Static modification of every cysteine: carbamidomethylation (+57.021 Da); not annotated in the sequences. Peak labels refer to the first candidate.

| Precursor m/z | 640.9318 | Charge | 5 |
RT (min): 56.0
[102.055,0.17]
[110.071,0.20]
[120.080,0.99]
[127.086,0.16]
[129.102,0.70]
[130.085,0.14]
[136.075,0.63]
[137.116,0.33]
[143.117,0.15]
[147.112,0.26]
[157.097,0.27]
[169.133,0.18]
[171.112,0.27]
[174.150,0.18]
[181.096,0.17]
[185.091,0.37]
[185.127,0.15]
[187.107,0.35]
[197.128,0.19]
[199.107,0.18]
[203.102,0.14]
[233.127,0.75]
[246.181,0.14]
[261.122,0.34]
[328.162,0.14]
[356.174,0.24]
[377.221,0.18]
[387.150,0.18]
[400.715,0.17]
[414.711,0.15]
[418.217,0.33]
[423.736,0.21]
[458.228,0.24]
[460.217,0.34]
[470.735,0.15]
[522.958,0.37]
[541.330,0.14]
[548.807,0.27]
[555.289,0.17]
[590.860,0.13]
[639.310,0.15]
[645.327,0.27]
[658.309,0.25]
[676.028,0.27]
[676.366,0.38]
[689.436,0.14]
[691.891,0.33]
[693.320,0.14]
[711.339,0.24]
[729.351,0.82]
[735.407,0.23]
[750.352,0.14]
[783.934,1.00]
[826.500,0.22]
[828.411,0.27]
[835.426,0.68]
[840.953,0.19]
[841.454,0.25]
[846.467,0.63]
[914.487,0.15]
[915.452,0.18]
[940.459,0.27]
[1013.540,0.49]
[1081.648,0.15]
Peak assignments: [(147.11, "y1"), (246.18, "y2"), (377.22, "y3"), (689.44, "y6"), (826.50, "y7"), (1081.65, "y10"), (541.33, "y10^2"), (590.86, "y11^2"), (691.89, "y13^2"), (735.41, "y14^2"), (783.93, "y15^2"), (522.96, "y15^3"), (840.95, "y16^2"), (914.49, "y17^2"), (1013.54, "y19^2"), (676.03, "y19^3"), (658.31, "b8"), (729.35, "b9"), (828.41, "b10"), (414.71, "b10^2"), (915.45, "b11"), (458.23, "b11^2"), (129.10, "y1-18"), (130.09, "y1-17"), (711.34, "b9-18"), (356.17, "b9-18^2"), (143.12, "AV-28 internal"), (157.10, "SP-28 internal"), (171.11, "AV internal"), (181.10, "PT-18 internal"), (185.09, "SP internal"), (185.13, "AL internal"), (187.11, "VS internal"), (199.11, "PT internal"), (233.13, "PY-28 internal"), (261.12, "PY internal"), (387.15, "PSSD internal"), (460.22, "PTFN internal"), (110.07, "imm H"), (120.08, "imm F"), (136.08, "imm Y"), (676.37, "y19^3 isotope"), (841.45, "y16^2 isotope")]
Top hit: SSKGGPGSAVSPYPTFNPSSDVAALHKAIMVK, probability 99%
PTMs: none
Molecular formula: C142H226N38O44S
Error: -3.4 ppm
Precursor neutral mass: 3199.623 Da
Stretches of unproven order: S1-S8, P12-Y13, P14-T15, S20-D21, A23-L25, K27-I29

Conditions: The biological material was derived from Homo sapiens. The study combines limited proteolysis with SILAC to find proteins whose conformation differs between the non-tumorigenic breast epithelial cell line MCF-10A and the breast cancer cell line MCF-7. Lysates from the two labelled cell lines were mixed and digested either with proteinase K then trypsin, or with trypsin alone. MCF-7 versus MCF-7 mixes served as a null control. Conditions of this sample: material: cell lysate; method: SILAC, Q Exactive; silac pair: MCF-10A vs MCF-7. enzyme=trypsin. Fragmented using HCD.